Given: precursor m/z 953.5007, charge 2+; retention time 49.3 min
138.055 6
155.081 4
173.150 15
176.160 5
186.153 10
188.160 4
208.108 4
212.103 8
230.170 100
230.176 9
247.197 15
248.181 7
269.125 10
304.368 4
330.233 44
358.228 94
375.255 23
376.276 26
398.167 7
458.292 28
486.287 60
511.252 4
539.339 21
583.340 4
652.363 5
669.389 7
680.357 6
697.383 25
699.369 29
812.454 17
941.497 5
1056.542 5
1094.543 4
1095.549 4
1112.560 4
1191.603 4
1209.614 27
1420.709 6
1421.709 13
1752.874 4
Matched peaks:
* 155.081 = internal PG
* 212.103 = internal PN
* 230.170 = whole tag
* 269.125 = internal NPG
* 330.233 = a1+
* 358.228 = b1+
* 376.276 = y1+
* 398.167 = internal PGNE
* 458.292 = a2+
* 486.287 = b2+
* 511.252 = internal PGNEL
* 539.339 = y2+
* 583.340 = b3+
* 669.389 = a4+
* 680.357 = b4-NH3+
* 697.383 = b4+
* 699.369 = y3+
* 812.454 = y4+
* 941.497 = y5+
* 1094.543 = b8+
* 1095.549 = b8+ M+1
* 1112.560 = y7+
* 1191.603 = y8-H2O+
* 1209.614 = y8+
* 1420.709 = y10+
Possible identities:
1) [TMT6plex]-QQPNPGNELC[Carbamidomethyl]YK[TMT6plex] - confident, 99%
Modifications: a TMT 6/10/11-plex tag on the N-terminus, carbamidomethylation on C10 and a TMT 6/10/11-plex tag on K12; Formula: C77[13C]8H134N20[15N]2O25S; Mass error: +2.5 ppm; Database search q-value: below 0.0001; Organism: Homo sapiens; Residues the ladder does not order: G6-N7

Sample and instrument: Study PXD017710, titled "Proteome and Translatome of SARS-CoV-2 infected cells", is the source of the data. Species: Homo sapiens. The sample: run type: fraction series; material: cells; fraction: 4. Proteins were cut into peptides with trypsin. Precursors were fragmented using HCD; instrument: Q Exactive HF.